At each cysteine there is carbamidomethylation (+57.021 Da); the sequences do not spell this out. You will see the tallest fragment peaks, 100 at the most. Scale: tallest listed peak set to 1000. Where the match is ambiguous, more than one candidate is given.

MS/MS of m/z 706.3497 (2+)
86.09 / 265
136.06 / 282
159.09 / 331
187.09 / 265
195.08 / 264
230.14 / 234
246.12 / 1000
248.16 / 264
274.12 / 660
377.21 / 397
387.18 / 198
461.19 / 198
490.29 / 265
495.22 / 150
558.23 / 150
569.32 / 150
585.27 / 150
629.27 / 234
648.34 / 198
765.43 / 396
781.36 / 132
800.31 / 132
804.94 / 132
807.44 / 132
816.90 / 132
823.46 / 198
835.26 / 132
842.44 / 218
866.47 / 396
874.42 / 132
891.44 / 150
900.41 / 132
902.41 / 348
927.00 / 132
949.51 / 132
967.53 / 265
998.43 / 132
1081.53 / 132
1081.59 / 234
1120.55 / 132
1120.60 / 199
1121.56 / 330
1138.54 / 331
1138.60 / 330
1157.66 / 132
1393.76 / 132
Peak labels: 246.12 [a2]; 274.12 [b2]; 377.21 [y3]; 765.43 [y7]; 866.47 [y8]; 159.09 [W immonium]; 1121.56 [y11-NH3]; 1138.60 [y11]; 490.29 [y4]; 967.53 [y9]; 248.16 [y2]; 629.27 [b6-H2O]; 949.51 [y9-H2O]; 1081.53 [y10]; 1120.55 [y11-H2O]
Best hit: SWGNTTGAFLETK - near certain
Molecular formula: C63H94N16O21; Precursor error: +4.9 ppm; Bonds covered: 8 of 12; Specificity: one end was not made by the enzyme

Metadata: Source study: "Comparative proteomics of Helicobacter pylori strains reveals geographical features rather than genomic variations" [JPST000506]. Experimental condition: organism: Helicobacter pylori. The peptides come from proteins digested with trypsin.